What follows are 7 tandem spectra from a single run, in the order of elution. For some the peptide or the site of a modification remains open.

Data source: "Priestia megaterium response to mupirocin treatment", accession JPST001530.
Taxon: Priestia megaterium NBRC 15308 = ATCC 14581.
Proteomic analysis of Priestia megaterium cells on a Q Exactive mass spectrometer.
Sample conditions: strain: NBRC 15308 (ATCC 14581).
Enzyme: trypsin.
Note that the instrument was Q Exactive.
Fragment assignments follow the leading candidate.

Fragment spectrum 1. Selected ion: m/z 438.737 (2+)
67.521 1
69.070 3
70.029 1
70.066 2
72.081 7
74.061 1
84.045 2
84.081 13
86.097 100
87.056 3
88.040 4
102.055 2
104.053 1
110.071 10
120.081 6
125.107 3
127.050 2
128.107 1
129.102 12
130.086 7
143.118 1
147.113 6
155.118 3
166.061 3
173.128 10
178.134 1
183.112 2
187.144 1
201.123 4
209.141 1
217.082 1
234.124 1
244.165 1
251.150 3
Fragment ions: none made
Suggested sequence: unknown

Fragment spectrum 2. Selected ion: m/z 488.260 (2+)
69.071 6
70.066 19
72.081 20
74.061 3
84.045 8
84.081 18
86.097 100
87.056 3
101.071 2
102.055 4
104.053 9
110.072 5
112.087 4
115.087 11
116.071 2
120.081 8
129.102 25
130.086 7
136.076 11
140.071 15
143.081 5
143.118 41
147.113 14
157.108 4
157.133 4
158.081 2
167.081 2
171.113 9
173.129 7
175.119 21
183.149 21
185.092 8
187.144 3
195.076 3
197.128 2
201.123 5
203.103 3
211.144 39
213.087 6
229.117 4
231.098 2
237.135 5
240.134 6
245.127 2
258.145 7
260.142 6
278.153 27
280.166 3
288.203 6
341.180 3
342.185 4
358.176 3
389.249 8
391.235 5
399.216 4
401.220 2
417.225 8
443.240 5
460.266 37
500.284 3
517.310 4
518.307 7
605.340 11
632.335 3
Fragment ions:
immonium T 74.061
immonium E-H2O 84.045
immonium L/I 86.097
immonium Q 101.071
a1 102.055
immonium R-NH3 112.087
y1-H2O 157.108
y1 175.119
a2 203.103
b2-H2O 213.087
b2 231.098
y2 288.203
y3 389.249
y4-NH3 500.284
y4 517.310
y5 632.335
Suggested sequence: ETIDQTLR, probability 85%

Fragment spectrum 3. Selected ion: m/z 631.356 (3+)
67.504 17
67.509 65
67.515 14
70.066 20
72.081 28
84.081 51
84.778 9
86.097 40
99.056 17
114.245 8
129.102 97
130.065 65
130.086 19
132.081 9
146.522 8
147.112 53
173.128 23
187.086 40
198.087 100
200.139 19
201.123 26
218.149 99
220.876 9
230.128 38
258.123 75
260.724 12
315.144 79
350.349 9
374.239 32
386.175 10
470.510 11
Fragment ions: none made
Suggested sequence: none found

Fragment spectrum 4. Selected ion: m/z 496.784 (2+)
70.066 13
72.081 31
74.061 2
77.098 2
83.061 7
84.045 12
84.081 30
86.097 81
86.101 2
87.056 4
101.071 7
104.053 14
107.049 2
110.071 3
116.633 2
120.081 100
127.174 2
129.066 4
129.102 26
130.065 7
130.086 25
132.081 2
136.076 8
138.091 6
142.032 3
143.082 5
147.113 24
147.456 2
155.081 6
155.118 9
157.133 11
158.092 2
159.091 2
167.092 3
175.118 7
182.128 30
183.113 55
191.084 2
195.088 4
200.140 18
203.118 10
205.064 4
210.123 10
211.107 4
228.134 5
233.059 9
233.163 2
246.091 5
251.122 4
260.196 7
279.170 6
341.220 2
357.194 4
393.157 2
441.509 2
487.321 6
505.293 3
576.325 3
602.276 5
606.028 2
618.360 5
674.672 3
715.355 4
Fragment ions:
immonium V 72.081
immonium Q-NH3 84.045
immonium K-NH3 84.081
immonium L/I 86.097
immonium N 87.056
a1 101.071
immonium M 104.053
immonium F 120.081
y1-H2O 129.102
y1-NH3 130.086
y1 147.113
a2 200.140
b2-H2O 210.123
b2-NH3 211.107
b2 228.134
MN internal 246.091
y2 260.196
NLL internal 341.220
b3-H2O 357.194
FMN internal 393.157
y4 487.321
b5-H2O 602.276
y5 618.360
b6-H2O 715.355
Suggested sequence: QVFMNLLK, probability 85%

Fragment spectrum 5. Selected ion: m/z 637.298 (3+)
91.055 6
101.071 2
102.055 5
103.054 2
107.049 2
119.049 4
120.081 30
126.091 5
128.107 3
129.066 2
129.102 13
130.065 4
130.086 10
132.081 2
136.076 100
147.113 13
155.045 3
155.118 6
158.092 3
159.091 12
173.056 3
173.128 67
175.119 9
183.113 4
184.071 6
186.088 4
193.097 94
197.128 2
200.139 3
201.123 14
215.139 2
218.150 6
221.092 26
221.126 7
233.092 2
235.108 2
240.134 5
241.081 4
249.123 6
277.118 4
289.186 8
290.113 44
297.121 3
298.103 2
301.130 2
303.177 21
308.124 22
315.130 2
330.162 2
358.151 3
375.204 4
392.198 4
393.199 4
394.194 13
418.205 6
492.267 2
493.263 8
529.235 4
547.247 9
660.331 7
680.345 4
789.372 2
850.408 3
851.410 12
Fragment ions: none made
Suggested sequence: unidentified

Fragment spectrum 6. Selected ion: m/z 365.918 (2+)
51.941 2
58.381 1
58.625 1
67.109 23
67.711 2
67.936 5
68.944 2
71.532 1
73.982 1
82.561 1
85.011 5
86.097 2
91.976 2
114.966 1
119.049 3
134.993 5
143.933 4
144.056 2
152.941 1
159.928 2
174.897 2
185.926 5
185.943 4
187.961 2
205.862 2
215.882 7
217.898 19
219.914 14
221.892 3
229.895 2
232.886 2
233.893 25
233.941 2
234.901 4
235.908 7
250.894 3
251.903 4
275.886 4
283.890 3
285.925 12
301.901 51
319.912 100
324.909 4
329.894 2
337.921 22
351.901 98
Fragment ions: none made
Suggested sequence: no reliable match

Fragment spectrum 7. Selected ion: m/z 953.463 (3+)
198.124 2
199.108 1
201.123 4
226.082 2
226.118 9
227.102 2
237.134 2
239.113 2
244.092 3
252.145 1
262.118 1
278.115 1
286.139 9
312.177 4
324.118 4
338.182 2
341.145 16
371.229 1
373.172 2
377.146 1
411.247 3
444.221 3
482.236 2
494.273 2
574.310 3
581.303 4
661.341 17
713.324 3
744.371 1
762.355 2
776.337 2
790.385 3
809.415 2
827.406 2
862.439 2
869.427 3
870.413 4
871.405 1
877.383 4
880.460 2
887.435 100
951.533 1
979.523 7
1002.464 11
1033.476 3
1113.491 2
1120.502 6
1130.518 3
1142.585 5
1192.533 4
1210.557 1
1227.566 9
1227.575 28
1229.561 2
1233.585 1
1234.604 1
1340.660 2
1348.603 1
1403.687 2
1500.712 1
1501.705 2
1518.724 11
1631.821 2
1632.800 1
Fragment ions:
PQ-CO internal 198.124
PE-CO internal 199.108
IS internal 201.123
PQ internal 226.118
PE internal 227.102
HV internal 237.134
TH internal 239.113
QD internal 244.092
NF internal 262.118
YN internal 278.115
b3 286.139
y2 312.177
VTH internal 338.182
PQD internal 341.145
DISG internal 373.172
NFD internal 377.146
y3 411.247
y7^2 444.221
y4 574.310
y5 661.341
PESYVH internal 713.324
y6 790.385
b9-H2O 862.439
y7-H2O 869.427
y7-NH3 870.413
b9 880.460
y7 887.435
b10 979.523
y8 1002.464
y9-NH3 1113.491
y9 1130.518
b11 1142.585
y10-NH3 1210.557
y10 1227.575
y11 1340.660
b13 1403.687
b14-H2O 1500.712
b14-NH3 1501.705
b14 1518.724
b15 1631.821
Suggested sequence: GLDISGVTHVYNFDIPQDPESYVHR, probability 98%